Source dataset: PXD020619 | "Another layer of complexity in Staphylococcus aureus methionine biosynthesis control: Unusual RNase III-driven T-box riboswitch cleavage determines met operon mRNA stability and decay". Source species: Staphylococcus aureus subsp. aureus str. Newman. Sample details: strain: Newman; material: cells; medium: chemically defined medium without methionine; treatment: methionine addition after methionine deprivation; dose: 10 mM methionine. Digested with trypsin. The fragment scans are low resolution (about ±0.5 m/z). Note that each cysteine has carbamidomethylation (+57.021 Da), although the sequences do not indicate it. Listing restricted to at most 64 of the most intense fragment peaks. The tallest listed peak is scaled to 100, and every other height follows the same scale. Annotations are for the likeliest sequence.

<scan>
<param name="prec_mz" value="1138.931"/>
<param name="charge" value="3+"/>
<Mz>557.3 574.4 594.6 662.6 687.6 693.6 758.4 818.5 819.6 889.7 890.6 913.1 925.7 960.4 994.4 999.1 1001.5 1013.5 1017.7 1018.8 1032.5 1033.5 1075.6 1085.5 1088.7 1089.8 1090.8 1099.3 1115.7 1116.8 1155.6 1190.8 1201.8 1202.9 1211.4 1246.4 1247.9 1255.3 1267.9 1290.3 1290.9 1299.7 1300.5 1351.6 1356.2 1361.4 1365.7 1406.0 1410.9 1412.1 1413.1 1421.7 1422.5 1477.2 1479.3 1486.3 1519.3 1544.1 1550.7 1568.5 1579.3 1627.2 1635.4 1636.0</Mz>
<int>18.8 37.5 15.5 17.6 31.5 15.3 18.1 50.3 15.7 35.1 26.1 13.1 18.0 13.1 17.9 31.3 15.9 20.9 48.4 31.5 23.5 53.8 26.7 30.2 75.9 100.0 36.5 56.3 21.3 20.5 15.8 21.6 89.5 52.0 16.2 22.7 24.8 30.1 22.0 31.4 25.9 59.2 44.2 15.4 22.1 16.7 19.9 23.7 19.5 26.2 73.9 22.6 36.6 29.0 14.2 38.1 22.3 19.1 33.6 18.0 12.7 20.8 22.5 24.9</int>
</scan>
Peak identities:
  574.4 y5
  687.6 y6 +I
  818.5 y7 +M
  889.7 y8 +A
  1017.7 y9 +Q
  1088.7 y10 +A
  1201.8 y11 +L
  1410.9 b13
  1299.7 b26²⁺
  1421.7 b28²⁺ +MI
  994.4 y20-H2O²⁺
  1190.8 b24-H2O²⁺
  819.6 y7 M+1
  1018.8 y9 M+1
  1202.9 y11 M+1
Sequences that fit:
1. LVQEVANKTNEIAGDGTTTATVLAQAMIQEGLK: 0.90
Theoretical neutral mass: 3413.7712 Da
Intensity explained: 32%
Bond coverage: 8 of 32
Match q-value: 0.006
Taxon: Staphylococcus aureus
Stretches of unproven order: L1-A13, G14-V22, Q29-K33